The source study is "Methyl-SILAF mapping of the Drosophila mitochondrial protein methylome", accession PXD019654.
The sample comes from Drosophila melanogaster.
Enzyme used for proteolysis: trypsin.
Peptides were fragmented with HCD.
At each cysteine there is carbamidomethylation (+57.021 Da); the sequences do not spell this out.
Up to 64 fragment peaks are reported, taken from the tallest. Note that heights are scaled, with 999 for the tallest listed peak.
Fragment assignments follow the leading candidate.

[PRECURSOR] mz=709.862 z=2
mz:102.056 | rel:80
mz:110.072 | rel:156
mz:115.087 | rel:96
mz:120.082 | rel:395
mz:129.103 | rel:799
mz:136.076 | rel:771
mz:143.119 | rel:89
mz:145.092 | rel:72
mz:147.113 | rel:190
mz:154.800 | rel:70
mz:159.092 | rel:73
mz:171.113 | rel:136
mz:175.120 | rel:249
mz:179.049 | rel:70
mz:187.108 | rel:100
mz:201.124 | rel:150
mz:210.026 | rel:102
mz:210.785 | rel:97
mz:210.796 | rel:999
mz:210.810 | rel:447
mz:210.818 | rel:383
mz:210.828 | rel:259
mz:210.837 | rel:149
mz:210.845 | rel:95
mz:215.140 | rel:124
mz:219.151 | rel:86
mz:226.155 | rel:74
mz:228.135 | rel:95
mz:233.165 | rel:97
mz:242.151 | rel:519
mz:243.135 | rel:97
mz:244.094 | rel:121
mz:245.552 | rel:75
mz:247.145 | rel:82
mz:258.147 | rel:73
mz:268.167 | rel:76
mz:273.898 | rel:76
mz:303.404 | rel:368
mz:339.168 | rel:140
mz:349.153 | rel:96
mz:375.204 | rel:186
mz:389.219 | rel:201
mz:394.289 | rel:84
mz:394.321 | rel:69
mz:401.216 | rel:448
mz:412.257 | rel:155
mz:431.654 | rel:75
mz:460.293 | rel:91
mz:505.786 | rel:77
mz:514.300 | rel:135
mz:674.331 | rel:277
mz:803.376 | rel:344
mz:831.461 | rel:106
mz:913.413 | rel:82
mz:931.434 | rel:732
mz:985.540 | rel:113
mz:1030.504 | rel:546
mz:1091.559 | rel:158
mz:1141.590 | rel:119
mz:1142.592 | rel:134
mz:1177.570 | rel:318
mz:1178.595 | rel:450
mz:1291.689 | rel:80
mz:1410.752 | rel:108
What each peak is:
| m/z | ion |
|---|---|
| 102.056 | immonium E |
| 120.082 | immonium F |
| 175.120 | y1 |
| 242.151 | b3 |
| 375.204 | int FVQ |
| 389.219 | b4 |
| 401.216 | y3 |
| 514.300 | y4 |
| 674.331 | y5 |
| 803.376 | y6 |
| 931.434 | y7 |
| 1030.504 | y8 |
| 1177.570 | y9 |
Peptide: GAIFVQECIPER 99%
Molecular formula: C62H99N17O19S | Bond coverage: 8 of 11 | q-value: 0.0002 | Organism: Drosophila melanogaster